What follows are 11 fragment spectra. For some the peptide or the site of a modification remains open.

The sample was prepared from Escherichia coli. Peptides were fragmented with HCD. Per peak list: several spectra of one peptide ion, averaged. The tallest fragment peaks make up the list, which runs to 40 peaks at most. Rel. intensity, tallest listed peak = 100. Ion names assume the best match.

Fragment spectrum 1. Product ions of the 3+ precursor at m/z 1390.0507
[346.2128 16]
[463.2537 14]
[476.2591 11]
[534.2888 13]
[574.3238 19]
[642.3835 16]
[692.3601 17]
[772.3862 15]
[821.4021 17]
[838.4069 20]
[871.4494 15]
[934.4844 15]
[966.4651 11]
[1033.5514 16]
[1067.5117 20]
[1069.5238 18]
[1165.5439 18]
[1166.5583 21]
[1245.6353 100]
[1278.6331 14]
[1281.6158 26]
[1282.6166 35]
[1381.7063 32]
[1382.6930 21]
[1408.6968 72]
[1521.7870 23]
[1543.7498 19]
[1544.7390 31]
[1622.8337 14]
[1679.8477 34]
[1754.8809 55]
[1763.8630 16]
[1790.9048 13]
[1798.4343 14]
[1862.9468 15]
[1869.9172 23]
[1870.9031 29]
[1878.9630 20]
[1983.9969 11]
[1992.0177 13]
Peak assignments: 463.2537 y5; 534.2888 y6; 692.3601 y8; 821.4021 y9; 934.4844 y10; 1033.5514 y11; 1245.6353 y13; 1408.6968 y14; 1521.7870 y15; 1622.8337 y16; 1679.8477 y17; 1878.9630 y19; 1992.0177 y20; 1381.7063 y26^2; 346.2128 b3; 574.3238 b5; 1165.5439 b10; 1278.6331 b11; 1763.8630 b15; 1862.9468 b16; 1790.9048 y18-NH3; 1166.5583 b10+i
Candidate: VFVEVFDEEALKLEDVKWLAQGTIYPDVIESAASATGK
Estimated confidence: 99%
Could also be: n/a
PTMs: none | Explained intensity: 58% | Cleavages seen: 20 of 37 | Protein: GMP synthase [glutamine-hydrolyzing] (guaA, P04079) | Order not shown by the fragments: V1-V3, E4-V5, F6-A10, L13-D15, K17-W18, A20-Q21, P26-D27, S31-A32, S34-K38

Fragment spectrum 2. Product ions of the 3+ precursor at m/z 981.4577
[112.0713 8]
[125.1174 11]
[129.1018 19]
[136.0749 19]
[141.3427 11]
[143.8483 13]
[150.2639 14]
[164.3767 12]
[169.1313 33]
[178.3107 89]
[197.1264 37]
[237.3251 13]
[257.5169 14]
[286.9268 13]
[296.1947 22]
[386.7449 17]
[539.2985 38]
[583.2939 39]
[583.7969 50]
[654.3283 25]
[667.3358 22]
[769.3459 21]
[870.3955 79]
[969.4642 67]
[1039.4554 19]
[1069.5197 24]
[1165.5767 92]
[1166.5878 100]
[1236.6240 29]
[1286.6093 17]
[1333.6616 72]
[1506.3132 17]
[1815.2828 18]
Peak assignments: 539.2985 y4; 654.3283 y5; 769.3459 y6; 870.3955 y7; 969.4642 y8; 1165.5767 y10; 583.2939 y10^2; 1236.6240 y11; 1333.6616 y12; 667.3358 y12^2; 129.1018 a2; 169.1313 int PV-CO; 197.1264 int PV; 296.1947 int PVV; 136.0749 immonium Y; 583.7969 y10^2+i; 1166.5878 y10+i
Candidate: VGDKDTGPN(+0.98)TGGMGAYSPAPVVTDDVHQR
Estimated confidence: 90%
Could also be: n/a
PTMs: deamidation on N9 | Explained intensity: 71% | Cleavages seen: 8 of 28 | Protein: Phosphoribosylamine--glycine ligase (purD, P15640) | Order not shown by the fragments: V1-S17, P20-V21, V26-R29

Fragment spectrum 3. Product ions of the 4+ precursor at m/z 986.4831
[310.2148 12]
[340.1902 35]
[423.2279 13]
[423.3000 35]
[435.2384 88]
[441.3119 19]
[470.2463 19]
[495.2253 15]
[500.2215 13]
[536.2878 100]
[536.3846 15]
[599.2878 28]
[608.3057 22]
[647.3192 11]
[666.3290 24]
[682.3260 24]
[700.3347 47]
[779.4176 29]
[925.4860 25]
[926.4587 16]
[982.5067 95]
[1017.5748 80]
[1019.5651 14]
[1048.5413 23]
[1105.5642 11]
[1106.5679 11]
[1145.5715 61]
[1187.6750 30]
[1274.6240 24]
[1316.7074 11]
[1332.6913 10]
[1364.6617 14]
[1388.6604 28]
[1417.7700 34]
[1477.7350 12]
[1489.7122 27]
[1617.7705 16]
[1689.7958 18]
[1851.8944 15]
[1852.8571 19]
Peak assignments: 435.2384 y3; 536.2878 y4; 925.4860 y7; 982.5067 y8; 1145.5715 y9; 1274.6240 y10; 1388.6604 y11; 1489.7122 y12; 1617.7705 y13; 470.2463 b4; 599.2878 b5; 700.3347 b6; 1364.6617 b13; 1477.7350 b14; 647.3192 y5-H2O; 682.3260 b6-H2O; 340.1902 int PIE; 495.2253 int PEGPN; 500.2215 int C(+57.02)PIE; 608.3057 int PEGPNI
Candidate: VC(+57.02)PIETPEGPNIGLIN(+0.98)SLSVYAQTNEYGFLETPYR
Estimated confidence: 85%
Could also be: something unlisted, probability 15%
PTMs: carbamidomethylation on C2 and deamidation on N16 | Explained intensity: 62% | Cleavages seen: 14 of 34 | Protein: DNA-directed RNA polymerase subunit beta (rpoB, P0A8V2) | Order not shown by the fragments: V1-I4, P7-G13, I15-A22, F29-E31, P33-R35

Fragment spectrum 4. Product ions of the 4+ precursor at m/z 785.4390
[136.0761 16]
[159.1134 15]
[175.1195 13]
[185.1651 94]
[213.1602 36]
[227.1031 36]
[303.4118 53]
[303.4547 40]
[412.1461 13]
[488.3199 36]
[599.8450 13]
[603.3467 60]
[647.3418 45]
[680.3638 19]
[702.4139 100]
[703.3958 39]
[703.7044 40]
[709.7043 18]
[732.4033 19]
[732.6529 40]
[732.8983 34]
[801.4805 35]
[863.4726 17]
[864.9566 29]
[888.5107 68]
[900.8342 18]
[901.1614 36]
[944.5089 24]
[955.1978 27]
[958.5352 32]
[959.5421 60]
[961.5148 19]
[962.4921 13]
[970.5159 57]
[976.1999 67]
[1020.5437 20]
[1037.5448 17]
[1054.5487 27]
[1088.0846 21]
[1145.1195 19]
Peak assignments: 175.1195 y1; 488.3199 y4; 603.3467 y5; 702.4139 y6; 801.4805 y7; 888.5107 y8; 599.8450 y11^2; 1088.0846 y20^2; 900.8342 y25^3; 976.1999 y27^3; 732.4033 y27^4; 213.1602 b2; 863.4726 b16-NH3^2; 185.1651 a2; 227.1031 int PE; 732.6529 y27^4+i; 732.8983 y27^4+2i; 901.1614 y25^3+i
Candidate: VLPELNGKLTGM(+15.99)AFRVPTPNVSVVDLTVR
Estimated confidence: 90%
Could also be: n/a
PTMs: oxidation on M12 | Explained intensity: 54% | Cleavages seen: 10 of 28 | Protein: Glyceraldehyde-3-phosphate dehydrogenase A (gapA, P0A9B2) | Order not shown by the fragments: V1-L2, P3-E4, L5-L9, T10-T18, P19-V21, L26-V28

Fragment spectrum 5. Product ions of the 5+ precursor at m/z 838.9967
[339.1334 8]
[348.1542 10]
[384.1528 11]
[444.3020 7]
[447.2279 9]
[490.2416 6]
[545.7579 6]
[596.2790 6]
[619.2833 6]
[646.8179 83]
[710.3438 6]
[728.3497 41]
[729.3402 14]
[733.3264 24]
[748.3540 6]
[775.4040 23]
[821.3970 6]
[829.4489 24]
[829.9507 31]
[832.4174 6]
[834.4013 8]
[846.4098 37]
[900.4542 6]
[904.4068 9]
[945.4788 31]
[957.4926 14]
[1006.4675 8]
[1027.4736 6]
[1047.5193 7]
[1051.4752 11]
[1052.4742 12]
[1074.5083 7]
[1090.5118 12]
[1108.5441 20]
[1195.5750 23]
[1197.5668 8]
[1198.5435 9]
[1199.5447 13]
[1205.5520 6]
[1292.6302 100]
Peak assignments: 728.3497 y6; 1090.5118 y10; 545.7579 y10^2; 596.2790 y11^2; 710.3438 y13^2; 834.4013 y15^2; 1108.5441 b12; 748.3540 b16-NH3^2; 1197.5668 b24-NH3^2
Candidate: VASGEAGGITQHIGAYHVETEN(+0.98)GMITFLDTPGHAAFTSM(+15.99)R
Estimated confidence: 60%
Could also be: something unlisted, probability 40%

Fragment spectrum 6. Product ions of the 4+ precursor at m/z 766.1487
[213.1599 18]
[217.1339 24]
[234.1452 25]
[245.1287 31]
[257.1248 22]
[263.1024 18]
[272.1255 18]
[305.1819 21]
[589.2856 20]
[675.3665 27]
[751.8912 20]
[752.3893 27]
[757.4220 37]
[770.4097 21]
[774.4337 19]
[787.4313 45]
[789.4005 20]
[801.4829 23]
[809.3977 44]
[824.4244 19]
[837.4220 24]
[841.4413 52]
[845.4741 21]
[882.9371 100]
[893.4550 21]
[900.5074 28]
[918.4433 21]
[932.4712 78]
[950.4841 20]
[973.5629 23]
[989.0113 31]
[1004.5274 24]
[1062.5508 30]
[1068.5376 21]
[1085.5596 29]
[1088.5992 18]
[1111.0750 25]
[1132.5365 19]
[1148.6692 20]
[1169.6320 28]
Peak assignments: 234.1452 y2; 305.1819 y3; 675.3665 y7; 774.4337 y8; 845.4741 y9; 973.5629 y10; 1088.5992 y11; 751.8912 y15^2; 809.3977 y16^2; 882.9371 y17^2; 932.4712 y18^2; 989.0113 y19^2; 1062.5508 y20^2; 1111.0750 y21^2; 770.4097 b8; 841.4413 b9; 1085.5596 b11; 752.3893 b8-H2O; 824.4244 b9-NH3; 1068.5376 b11-NH3; 213.1599 int IV; 217.1339 int PF-CO; 245.1287 int PF; 263.1024 int FD
Candidate: VSLELGGNAPFIVFDDADLDKAVEGALASK
Estimated confidence: 99%
Could also be: n/a
PTMs: none | Explained intensity: 66% | Cleavages seen: 15 of 29 | Protein: Succinate-semialdehyde dehydrogenase [NADP(+)] GabD (gabD, P25526) | Order not shown by the fragments: V1-N8, D16-L19, E24-L27, S29-K30

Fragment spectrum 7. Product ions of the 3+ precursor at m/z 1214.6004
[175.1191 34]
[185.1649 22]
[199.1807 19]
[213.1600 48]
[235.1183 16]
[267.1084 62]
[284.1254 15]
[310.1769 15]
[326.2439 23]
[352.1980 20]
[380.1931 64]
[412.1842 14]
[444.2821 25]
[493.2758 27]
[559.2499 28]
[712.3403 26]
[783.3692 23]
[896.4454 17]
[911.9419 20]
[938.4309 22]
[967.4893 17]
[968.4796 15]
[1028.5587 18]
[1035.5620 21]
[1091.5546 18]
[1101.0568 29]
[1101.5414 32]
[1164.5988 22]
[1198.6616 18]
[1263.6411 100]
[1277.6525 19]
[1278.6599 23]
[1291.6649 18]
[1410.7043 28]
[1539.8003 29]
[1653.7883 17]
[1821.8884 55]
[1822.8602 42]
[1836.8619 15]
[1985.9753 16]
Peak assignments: 175.1191 y1; 1035.5620 y8; 1164.5988 y9; 1277.6525 y10; 213.1600 b2; 326.2439 b3; 712.3403 y11-NH3^2; 185.1649 a2; 1278.6599 y10+i
Candidate: VILVN(+0.98)SNPATIMTDPEM(+15.99)ADATYIEPIHWEVVR
Estimated confidence: 20%
Could also be: VILVN(+0.98)SNPATIM(+15.99)TDPEMADATYIEPIHWEVVR, probability 20%; VILVNSN(+0.98)PATIMTDPEM(+15.99)ADATYIEPIHWEVVR, probability 15%; something unlisted, probability 45%

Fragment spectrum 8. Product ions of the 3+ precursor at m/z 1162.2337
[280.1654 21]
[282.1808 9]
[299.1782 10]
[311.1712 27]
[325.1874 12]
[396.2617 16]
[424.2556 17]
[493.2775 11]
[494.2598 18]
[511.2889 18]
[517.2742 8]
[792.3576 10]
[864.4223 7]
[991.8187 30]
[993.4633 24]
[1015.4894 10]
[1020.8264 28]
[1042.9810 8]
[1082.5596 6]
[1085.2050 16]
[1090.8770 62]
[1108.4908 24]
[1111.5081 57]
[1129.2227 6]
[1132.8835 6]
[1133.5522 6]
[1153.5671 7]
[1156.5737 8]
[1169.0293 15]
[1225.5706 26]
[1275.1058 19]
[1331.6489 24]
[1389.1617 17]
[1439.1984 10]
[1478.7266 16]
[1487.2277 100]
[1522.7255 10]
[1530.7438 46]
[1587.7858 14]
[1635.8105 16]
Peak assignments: 517.2742 y4; 864.4223 y7; 993.4633 y8; 1108.4908 y9; 792.3576 y13^2; 1042.9810 y18^2; 1111.5081 y19^2; 1169.0293 y20^2; 1225.5706 y21^2; 1275.1058 y22^2; 1331.6489 y23^2; 1389.1617 y24^2; 1487.2277 y26^2; 1530.7438 y27^2; 1635.8105 y29^2; 1090.8770 y29^3; 1129.2227 y30^3; 1478.7266 y26-NH3^2; 494.2598 b5-H2O; 1156.5737 prec-NH3^3
Candidate: VN(+0.98)PLSPVDLVIDHSVTVDRFGDDEAFEENVR
Estimated confidence: 99%
Could also be: n/a
PTMs: deamidation on N2 | Explained intensity: 64% | Cleavages seen: 16 of 30 | Protein: Aconitate hydratase A (acnA, P25516) | Order not shown by the fragments: P3-L4, P6-V7, S14-D18, R19-D22, A25-E27, E28-R31

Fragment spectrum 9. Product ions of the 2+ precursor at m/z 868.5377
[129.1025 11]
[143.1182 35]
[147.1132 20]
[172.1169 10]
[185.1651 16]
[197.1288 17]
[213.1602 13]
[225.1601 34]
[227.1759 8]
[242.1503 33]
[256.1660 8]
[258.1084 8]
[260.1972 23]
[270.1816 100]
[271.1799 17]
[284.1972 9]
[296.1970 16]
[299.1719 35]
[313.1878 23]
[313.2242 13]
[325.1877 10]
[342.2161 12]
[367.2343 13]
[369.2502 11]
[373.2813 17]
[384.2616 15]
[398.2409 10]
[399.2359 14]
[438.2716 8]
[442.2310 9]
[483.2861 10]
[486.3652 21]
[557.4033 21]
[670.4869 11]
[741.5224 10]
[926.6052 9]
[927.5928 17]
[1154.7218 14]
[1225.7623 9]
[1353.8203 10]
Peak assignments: 147.1132 y1; 260.1972 y2; 373.2813 y3; 486.3652 y4; 557.4033 y5; 670.4869 y6; 741.5224 y7; 927.5928 y9; 1154.7218 y12; 1225.7623 y13; 1353.8203 y15; 270.1816 b3; 129.1025 y1-H2O; 143.1182 a2; 185.1651 int VL-CO; 213.1602 int VL; 227.1759 int LL; 242.1503 int LGA; 256.1660 int ALA; 258.1084 int GQ(+0.98)A; 284.1972 int AVL; 299.1719 int AGGI; 313.1878 int LGAA; 369.2502 int ALAL; 271.1799 b3+i
Candidate: VAVLGAAGGIGQ(+0.98)ALALLLK
Estimated confidence: 99%
Could also be: n/a
PTMs: deamidation on Q12 | Explained intensity: 72% | Cleavages seen: 12 of 18 | Protein: Malate dehydrogenase (mdh, P61889) | Order not shown by the fragments: V1-V3, G5-A6, G8-I10, G11-Q12

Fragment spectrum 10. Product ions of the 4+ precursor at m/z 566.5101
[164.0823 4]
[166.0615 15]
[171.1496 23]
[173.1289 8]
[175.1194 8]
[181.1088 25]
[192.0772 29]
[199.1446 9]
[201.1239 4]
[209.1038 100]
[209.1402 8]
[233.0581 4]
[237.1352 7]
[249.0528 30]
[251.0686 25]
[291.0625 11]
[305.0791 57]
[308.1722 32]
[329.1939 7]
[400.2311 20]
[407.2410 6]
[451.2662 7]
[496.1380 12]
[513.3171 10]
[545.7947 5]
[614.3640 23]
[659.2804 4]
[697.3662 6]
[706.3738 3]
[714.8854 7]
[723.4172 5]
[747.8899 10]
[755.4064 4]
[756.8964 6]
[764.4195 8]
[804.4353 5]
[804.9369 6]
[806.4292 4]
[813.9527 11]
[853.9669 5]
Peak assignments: 175.1194 y1; 329.1939 y3; 400.2311 y4; 513.3171 y5; 614.3640 y6
Candidate: VPHAH(+79.97)VVT(+79.97)TTT(+79.97)HKTLAGPR
Estimated confidence: 15%
Could also be: VPHAH(+79.97)VVT(+79.97)TT(+79.97)THKTLAGPR, probability 15%; VPHAH(+79.97)VVTT(+79.97)TT(+79.97)HKTLAGPR, probability 15%; VPHAH(+79.97)VVT(+79.97)T(+79.97)TTHKTLAGPR, probability 15%; something unlisted, probability 40%

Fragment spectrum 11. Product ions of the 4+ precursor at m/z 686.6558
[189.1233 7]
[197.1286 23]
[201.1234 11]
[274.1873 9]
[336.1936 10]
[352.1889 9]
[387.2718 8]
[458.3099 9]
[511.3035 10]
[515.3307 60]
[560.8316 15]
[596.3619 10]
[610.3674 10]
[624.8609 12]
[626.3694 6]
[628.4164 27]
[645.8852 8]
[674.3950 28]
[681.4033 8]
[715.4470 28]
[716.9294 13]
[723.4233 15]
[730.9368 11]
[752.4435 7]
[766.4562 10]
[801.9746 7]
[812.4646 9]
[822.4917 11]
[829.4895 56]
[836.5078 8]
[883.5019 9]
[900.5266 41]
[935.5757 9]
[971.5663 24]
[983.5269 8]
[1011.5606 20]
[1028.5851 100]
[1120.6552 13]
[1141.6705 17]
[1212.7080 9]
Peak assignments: 274.1873 y2; 387.2718 y3; 458.3099 y4; 515.3307 y5; 628.4164 y6; 715.4470 y7; 829.4895 y8; 900.5266 y9; 971.5663 y10; 1028.5851 y11; 1141.6705 y12; 1212.7080 y13; 197.1286 b2; 723.4233 b7; 822.4917 b8; 935.5757 b9; 1120.6552 b12; 560.8316 b12^2; 610.3674 b13^2; 645.8852 b14^2; 674.3950 b15^2; 730.9368 b16^2; 766.4562 b17^2; 801.9746 b18^2; 883.5019 y9-NH3; 1011.5606 y11-NH3; 201.1234 int SL; 626.3694 int PAKVMV
Candidate: VPPAKVMVIGAGVAGLAAIGAANSLGAIVR
Estimated confidence: 99%
Could also be: n/a
PTMs: none | Explained intensity: 84% | Cleavages seen: 21 of 29 | Protein: NAD(P) transhydrogenase subunit alpha (pntA, P07001) | Order not shown by the fragments: V1-P2, P3-M7, G10-G12, V29-R30